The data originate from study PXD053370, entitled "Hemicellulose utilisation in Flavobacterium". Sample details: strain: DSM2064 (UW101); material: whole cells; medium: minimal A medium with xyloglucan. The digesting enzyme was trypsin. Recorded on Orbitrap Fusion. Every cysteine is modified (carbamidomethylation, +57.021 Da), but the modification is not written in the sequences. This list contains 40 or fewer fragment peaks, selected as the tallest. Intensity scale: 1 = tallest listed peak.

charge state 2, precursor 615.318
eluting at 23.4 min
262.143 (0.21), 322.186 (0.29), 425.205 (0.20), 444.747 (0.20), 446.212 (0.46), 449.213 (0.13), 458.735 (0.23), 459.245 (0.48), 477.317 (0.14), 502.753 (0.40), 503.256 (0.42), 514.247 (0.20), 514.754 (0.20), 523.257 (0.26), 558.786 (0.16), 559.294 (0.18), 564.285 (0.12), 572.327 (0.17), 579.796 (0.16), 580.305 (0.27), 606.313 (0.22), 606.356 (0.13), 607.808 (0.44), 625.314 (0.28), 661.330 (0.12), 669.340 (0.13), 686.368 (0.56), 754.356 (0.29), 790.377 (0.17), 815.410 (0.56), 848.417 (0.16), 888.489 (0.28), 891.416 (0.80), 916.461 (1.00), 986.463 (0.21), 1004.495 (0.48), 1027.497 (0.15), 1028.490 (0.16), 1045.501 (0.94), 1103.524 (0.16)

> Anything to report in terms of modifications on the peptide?
Nope.

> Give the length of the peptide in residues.
10 amino acid residues.

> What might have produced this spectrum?
#1 ALETENLHFR [99%]

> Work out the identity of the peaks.
y2 = 322.186, b8-NH3^2+ = 446.212, y7^2+ = 458.735, y3 = 459.245, y8-H2O^2+ = 514.247, y8-H2O^2+ isotope = 514.754, y8^2+ = 523.257, y4 = 572.327, y9^2+ = 579.796, prec-H2O^2+ = 606.313, y5-NH3 = 669.340, y5 = 686.368, b7-NH3 = 754.356, y6 = 815.410, b8-NH3 = 891.416, y7 = 916.461, y8-H2O = 1027.497, y8 = 1045.501
Likely also present: LIIHESIYDK (2+, m/z 615.84): b4 = 477.317, b5 = 606.356, y5 = 625.314, y8 = 1004.495